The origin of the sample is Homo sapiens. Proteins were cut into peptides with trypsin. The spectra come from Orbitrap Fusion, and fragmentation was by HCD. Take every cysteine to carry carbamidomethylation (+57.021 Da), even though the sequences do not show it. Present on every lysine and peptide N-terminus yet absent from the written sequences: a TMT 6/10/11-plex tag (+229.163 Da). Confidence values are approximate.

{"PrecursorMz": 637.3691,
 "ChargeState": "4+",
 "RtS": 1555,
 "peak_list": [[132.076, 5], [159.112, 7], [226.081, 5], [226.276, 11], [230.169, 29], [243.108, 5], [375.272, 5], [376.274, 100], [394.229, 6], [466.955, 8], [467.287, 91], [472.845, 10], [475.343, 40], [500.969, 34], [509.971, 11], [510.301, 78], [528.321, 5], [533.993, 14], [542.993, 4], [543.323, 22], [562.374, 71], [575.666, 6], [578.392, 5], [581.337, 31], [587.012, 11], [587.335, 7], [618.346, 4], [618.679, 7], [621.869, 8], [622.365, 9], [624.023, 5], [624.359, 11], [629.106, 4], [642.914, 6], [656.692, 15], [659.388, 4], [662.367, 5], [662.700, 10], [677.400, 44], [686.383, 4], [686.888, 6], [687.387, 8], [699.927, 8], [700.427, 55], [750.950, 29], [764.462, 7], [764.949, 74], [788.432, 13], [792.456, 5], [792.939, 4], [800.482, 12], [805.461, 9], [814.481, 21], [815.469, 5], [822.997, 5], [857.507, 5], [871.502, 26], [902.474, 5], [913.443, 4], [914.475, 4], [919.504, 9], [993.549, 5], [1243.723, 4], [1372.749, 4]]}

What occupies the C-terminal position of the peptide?
Lysine (K).

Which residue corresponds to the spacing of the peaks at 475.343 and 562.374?
The interval measures 87.031 and matches serine (S), residue mass 87.032.

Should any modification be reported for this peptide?
No reportable modification.

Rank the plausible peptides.
KKPNEDEVNQDSVK (prob. 99%)

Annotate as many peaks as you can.
y(1) = 376.27, y(2) = 475.34, y(3) = 562.37, y(4) = 677.40, y(5) = 805.46, y(6) = 919.50, b(2)++ = 472.85, b(4)++ = 578.39, b(5)++ = 642.91, b(6)++ = 700.43, b(6)+++ = 467.29, b(7)++ = 764.95, b(7)+++ = 510.30, b(8)++ = 814.48, b(8)+++ = 543.32, b(9)++ = 871.50, b(9)+++ = 581.34, b(10)+++ = 624.02, b(11)+++ = 662.37, y(4)-H2O = 659.39, y(5)-NH3 = 788.43, y(5)-H2O++ = 394.23, y(6)-NH3 = 902.47, internal NQ = 243.11, cleaved tag = 230.17, b(10)+++ isotope = 624.36, b(11)+++ isotope = 662.70

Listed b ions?
b2, b4, b5, b6, b7, b8, b9, b10 and b11.